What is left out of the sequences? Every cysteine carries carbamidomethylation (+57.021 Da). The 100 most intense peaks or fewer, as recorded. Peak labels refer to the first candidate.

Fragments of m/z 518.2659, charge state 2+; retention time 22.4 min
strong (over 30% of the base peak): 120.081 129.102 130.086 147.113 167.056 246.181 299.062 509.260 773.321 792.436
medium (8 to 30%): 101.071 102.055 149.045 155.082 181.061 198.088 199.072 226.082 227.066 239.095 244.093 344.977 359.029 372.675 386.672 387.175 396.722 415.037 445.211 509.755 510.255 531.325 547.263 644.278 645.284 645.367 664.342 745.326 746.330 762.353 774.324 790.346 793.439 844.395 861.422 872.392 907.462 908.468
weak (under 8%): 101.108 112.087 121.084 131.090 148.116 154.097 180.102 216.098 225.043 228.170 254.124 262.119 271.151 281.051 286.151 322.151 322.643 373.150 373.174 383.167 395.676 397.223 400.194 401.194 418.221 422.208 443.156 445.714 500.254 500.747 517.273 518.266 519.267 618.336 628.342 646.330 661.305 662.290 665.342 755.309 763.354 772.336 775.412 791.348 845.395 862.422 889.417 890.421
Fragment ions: 101.071: a1, 101.108: imm. K, 102.055: imm. E, 112.087: imm. R-NH3, 120.081: imm. F, 121.084: imm. F isotope, 129.102: y1-H2O, 130.086: y1-NH3, 131.090: y1-NH3 isotope, 147.113: y1, 148.116: y1 isotope, 216.098: a2, 226.082: b2-H2O, 227.066: b2-NH3, 228.170: y2-H2O, 244.093: b2, 246.181: y2, 262.119: int. FN, 271.151: int. NR, 286.151: int. RE, 322.151: b5-H2O 2+, 322.643: b5-NH3 2+, 373.150: b3-H2O, 386.672: b6-H2O 2+, 387.175: b6-H2O 2+ isotope, 395.676: b6 2+, 396.722: y6 2+, 397.223: y6 2+ isotope, 400.194: int. NRE, 418.221: int. FNR, 445.211: b7 2+, 445.714: b7 2+ isotope, 509.260: prec-H2O 2+, 509.755: prec-NH3 2+, 510.255: prec-NH3 2+ isotope, 518.266: prec 2+, 531.325: y4, 547.263: int. FNRE, 628.342: y5-NH3, 644.278: b5-NH3, 645.284: b5-NH3 isotope, 645.367: y5, 661.305: b5, 762.353: a6, 763.354: a6 isotope, 772.336: b6-H2O, 773.321: b6-NH3, 774.324: b6-NH3 isotope, 775.412: y6-NH3, 790.346: b6, 791.348: b6 isotope, 792.436: y6, 793.439: y6 isotope, 861.422: a7, 862.422: a7 isotope, 872.392: b7-NH3, 889.417: b7, 890.421: b7 isotope, 907.462: y7, 908.468: y7 isotope
Match: QDFNREVK, 0.99
Modified residues: none | Elemental formula: C44H70N14O15 | Calculated monoisotopic mass: 1034.5145 Da | Matched intensity: 68% | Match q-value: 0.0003 | From protein: Prothrombin (F2, F7BFJ1) | Protein positions: 249-256 | Protein's organism: Equus caballus | Observed mass: 1034.517 Da | Peptide ends: one end was not made by the enzyme | Residues the ladder does not order: none

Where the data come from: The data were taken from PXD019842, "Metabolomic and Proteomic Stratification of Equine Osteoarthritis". The specimen is from Equus caballus. Sample details: material: synovial fluid; extract: ProteoMiner depleted. Protein digestion was performed with trypsin. Instrument used: Q Exactive.